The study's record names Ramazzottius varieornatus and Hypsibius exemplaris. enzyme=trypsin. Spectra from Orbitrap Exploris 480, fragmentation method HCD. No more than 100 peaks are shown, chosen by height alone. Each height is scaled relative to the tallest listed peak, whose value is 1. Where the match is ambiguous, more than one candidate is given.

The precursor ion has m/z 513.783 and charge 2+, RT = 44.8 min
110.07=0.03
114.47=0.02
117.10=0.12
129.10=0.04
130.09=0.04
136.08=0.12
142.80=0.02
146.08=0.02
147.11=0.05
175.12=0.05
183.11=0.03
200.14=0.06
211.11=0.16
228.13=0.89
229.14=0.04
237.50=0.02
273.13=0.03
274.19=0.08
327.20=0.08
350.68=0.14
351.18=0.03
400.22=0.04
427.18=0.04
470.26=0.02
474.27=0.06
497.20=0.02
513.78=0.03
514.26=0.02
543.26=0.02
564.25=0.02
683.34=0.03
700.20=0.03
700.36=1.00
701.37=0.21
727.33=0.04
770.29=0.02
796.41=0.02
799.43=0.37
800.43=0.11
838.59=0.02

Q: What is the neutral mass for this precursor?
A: Take the m/z, subtract 1.00728, multiply what remains by 2, and you get 1025.551 Da.

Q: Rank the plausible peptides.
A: VQVPEAEVR (firm)

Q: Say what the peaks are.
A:
m/z 175.12: y1+
m/z 200.14: a2+
m/z 211.11: b2-NH3+
m/z 228.13: b2+
m/z 229.14: b2+ isotope
m/z 274.19: y2+
m/z 327.20: b3+
m/z 350.68: y6++
m/z 351.18: y6++ isotope
m/z 400.22: y7++
m/z 427.18: int(PEAE)
m/z 474.27: y4+
m/z 683.34: y6-NH3+
m/z 700.36: y6+
m/z 701.37: y6+ isotope
m/z 799.43: y7+
m/z 800.43: y7+ isotope

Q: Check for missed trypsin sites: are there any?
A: No missed cleavages.

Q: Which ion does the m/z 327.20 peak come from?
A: The ion b3+ accounts for m/z 327.20: the first 3 residues (VQV), charge 1+.

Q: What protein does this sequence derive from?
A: Acyl carrier protein (RvY_05711-1, A0A1D1V2L7, Ramazzottius varieornatus), residues 64 to 72.